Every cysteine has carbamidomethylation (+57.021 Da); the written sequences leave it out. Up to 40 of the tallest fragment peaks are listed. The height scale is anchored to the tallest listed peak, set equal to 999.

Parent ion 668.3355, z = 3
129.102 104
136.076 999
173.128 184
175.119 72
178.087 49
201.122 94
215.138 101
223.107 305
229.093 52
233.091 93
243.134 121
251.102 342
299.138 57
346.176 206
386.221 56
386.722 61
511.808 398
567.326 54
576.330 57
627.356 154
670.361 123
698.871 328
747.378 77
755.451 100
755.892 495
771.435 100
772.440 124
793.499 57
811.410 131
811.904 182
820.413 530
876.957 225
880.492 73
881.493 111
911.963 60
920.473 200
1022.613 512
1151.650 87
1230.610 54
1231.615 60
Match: YSIENGGMEPGLKNPLGAR
Confidence: 0.99
Modifications: none | Precursor mass error: -4.8 ppm | Intensity explained: 87% | Bonds covered: 11 of 18 | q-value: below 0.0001 | Measured neutral mass: 2001.985 Da
Peak assignments:
m/z 136.076: Imm-Y
m/z 173.128: int(SI-CO)
m/z 175.119: y1
m/z 201.122: int(SI)
m/z 215.138: int(IE-CO)
m/z 223.107: a2
m/z 229.093: int(NGG)
m/z 233.091: b2-H2O
m/z 243.134: int(IE)
m/z 251.102: b2
m/z 346.176: b3-H2O
m/z 511.808: y10++
m/z 567.326: y11-H2O++
m/z 576.330: y11++
m/z 627.356: y6
m/z 670.361: y13++
m/z 698.871: y14++
m/z 747.378: y15-NH3++
m/z 755.451: y7
m/z 755.892: y15++
m/z 811.410: y16-H2O++
m/z 811.904: y16-NH3++
m/z 820.413: y16++
m/z 876.957: y17++
m/z 911.963: y18-NH3++
m/z 920.473: y18++
m/z 1022.613: y10
m/z 1151.650: y11

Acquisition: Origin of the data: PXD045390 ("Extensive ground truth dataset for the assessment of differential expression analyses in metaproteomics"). The protein sample was treated with trypsin for digestion. Mass spectrometer Orbitrap Exploris 480, fragmentation HCD.